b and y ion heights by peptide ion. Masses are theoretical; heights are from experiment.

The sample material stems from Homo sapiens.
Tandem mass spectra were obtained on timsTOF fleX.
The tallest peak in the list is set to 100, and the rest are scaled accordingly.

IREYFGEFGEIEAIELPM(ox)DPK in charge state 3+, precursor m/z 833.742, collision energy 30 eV
521.753 49 b8++
579.789 39 y10++
603.281 41 y5
614.785 8 b10++
671.327 47 b11++
709.367 41 b5
716.365 21 y6
735.849 63 b12++
771.367 44 b13++
827.909 44 b14++
845.407 68 y7
892.430 100 b15++
895.431 34 b7
948.973 35 b16++
958.491 83 y8
1029.529 28 y9
1042.499 10 b8
1099.521 26 b9
1128.530 48 b19++
1158.571 32 y10
1228.563 8 b10
1457.719 34 y13

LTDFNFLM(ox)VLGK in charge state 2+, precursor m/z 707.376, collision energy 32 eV
204.134 43 y2
317.218 44 y3
330.166 32 b3
416.287 57 y4
477.234 21 b4
563.322 30 y5
591.277 100 b5
676.406 25 y6
738.346 33 b6
823.475 40 y7
851.430 24 b7
937.518 53 y8
998.465 52 b8
1084.586 35 y9
1097.534 38 b9
1199.613 40 y10
1210.618 40 b10
1300.661 18 y11

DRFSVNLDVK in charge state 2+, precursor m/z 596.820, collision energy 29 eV
246.181 79 y2
506.236 70 b4
588.335 42 y5
605.304 41 b5
687.404 17 y6
719.347 34 b6
832.431 30 b7
921.504 42 y8
947.458 100 b8
1046.526 36 b9

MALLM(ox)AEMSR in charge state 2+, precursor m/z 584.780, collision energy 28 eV
262.151 34 y2
316.169 15 b3
429.253 58 b4
522.234 51 y4
576.288 36 b5
593.271 76 y5
647.326 14 b6
740.307 97 y6
776.368 35 b7
853.391 100 y7
966.475 52 y8
1037.512 44 y9

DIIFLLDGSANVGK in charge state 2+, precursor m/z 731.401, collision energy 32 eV
229.118 32 b2
342.202 27 b3
417.246 12 y4
488.283 32 y5
489.271 18 b4
575.315 20 y6
602.355 98 b5
632.336 46 y7
715.439 35 b6
747.363 82 y8
830.466 27 b7
860.447 100 y9
887.487 20 b8
973.531 66 y10
974.519 15 b9
1045.556 25 b10
1120.600 62 y11
1159.599 11 b11
1233.684 32 y12
1258.668 12 b12